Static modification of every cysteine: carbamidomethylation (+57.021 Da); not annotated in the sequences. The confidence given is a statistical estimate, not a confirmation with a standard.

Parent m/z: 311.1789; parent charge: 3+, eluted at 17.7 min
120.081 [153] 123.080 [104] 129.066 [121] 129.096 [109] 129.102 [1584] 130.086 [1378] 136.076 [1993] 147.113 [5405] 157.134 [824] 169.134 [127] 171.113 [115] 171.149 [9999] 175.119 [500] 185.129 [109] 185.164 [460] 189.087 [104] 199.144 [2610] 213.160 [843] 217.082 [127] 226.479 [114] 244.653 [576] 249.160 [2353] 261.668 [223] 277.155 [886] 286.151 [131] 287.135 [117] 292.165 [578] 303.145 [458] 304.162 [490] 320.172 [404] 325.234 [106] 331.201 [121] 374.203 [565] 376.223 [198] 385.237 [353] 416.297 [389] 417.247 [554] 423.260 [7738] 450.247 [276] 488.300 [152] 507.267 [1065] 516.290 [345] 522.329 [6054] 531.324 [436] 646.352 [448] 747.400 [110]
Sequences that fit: {"AITDDLRK": "99%"}
Modified residues: none; Elemental formula: C39H70N12O14; Precursor error: +1.5 ppm; Cleavages seen: 5 of 7; Precursor neutral mass: 930.515 Da
Peak annotations:
120.081 [153] [n/a] 123.080 [104] [n/a] 129.066 [121] [n/a] 129.096 [109] [n/a] 129.102 [1584] [y1-H2O] 130.086 [1378] [y1-NH3] 136.076 [1993] [n/a] 147.113 [5405] [y1] 157.134 [824] [a2] 169.134 [127] [n/a] 171.113 [115] [n/a] 171.149 [9999] [n/a] 175.119 [500] [n/a] 185.129 [109] [b2] 185.164 [460] [n/a] 189.087 [104] [n/a] 199.144 [2610] [n/a] 213.160 [843] [n/a] 217.082 [127] [n/a] 226.479 [114] [n/a] 244.653 [576] [n/a] 249.160 [2353] [n/a] 261.668 [223] [n/a] 277.155 [886] [n/a] 286.151 [131] [n/a] 287.135 [117] [n/a] 292.165 [578] [n/a] 303.145 [458] [n/a] 304.162 [490] [n/a] 320.172 [404] [n/a] 325.234 [106] [n/a] 331.201 [121] [n/a] 374.203 [565] [y6^2+] 376.223 [198] [n/a] 385.237 [353] [n/a] 416.297 [389] [y3] 417.247 [554] [n/a] 423.260 [7738] [n/a] 450.247 [276] [n/a] 488.300 [152] [n/a] 507.267 [1065] [n/a] 516.290 [345] [n/a] 522.329 [6054] [n/a] 531.324 [436] [y4] 646.352 [448] [y5] 747.400 [110] [y6]

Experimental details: Cleavage enzyme: trypsin. Instrument: Orbitrap Exploris 480; fragmentation: HCD.